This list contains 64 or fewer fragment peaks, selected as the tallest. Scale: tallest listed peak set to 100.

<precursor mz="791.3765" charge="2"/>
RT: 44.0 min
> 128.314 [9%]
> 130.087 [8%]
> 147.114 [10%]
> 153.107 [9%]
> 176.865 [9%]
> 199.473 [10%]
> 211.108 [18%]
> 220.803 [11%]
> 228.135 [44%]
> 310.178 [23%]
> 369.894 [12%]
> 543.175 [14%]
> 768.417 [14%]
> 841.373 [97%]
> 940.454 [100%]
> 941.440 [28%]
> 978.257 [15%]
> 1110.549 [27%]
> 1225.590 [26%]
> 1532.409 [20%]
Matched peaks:
- 147.114: y1
- 310.178: y2
- 841.373: y6
- 940.454: y7
- 1110.549: y9
- 1225.590: y10
- 228.135: b2
- 130.087: y1-NH3
- 211.108: b2-NH3
Match: LNEDGLVSWEEYK
Reliability: 0.99
Alternative assignments: none
Modified residues: none; Monoisotopic mass: 1580.7359 Da; Measured neutral mass: 1580.738 Da; Stretches of unproven order: L1-N2, G5-L6, S8-E11

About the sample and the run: Origin (species): Homo sapiens. For these spectra the fragmentation method was HCD.